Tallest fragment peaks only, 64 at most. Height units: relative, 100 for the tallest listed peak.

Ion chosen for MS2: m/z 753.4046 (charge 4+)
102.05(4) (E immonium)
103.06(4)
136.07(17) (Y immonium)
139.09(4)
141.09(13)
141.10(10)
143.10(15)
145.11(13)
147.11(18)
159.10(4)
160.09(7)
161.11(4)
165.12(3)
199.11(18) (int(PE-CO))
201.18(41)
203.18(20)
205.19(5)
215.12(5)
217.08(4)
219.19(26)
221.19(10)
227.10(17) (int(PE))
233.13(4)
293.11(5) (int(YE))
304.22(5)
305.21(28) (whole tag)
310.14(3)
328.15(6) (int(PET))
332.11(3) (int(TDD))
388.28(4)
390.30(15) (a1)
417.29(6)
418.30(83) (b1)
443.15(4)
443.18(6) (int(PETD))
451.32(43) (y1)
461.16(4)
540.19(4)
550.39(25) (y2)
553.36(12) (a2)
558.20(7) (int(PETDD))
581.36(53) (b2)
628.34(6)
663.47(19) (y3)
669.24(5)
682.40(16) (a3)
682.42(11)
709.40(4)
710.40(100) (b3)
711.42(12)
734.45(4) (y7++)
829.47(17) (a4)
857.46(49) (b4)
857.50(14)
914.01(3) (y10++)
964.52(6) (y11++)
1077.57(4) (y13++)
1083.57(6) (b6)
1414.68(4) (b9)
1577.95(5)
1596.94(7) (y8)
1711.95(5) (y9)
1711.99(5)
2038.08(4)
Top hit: (itraq8)-IYEFPETDDEEENK(itraq8)LVK(itraq8)
Confidence: very strong, 99%
PTMs: an iTRAQ 8-plex tag on the N-terminus, an iTRAQ 8-plex tag on K14 and an iTRAQ 8-plex tag on K17; Chemical formula: C114[13C]21H212N29[15N]3O44; Bond coverage: 12 of 16; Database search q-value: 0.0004; Protein match: Septin-7 (Septin7, O55131); Position in protein: 221-237; Taxon: Mus musculus; Order taken from the database: P5-E6, E11-K14

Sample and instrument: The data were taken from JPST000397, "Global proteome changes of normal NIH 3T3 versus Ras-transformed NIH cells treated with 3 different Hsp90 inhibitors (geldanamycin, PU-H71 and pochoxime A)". The sample was obtained from Mus musculus. Experimental condition: material: cultured fibroblast cells; time: 24 h treatment; medium: DMEM with 10% fetal bovine serum; mixed in run: normal NIH-3T3 and Ras-transformed NIH-3T3 cells treated with vehicle (DMSO), geldanamycin, PU-H71 or pochoxime A. The digesting enzyme was trypsin. Tandem mass spectra were obtained on TripleTOF 5600.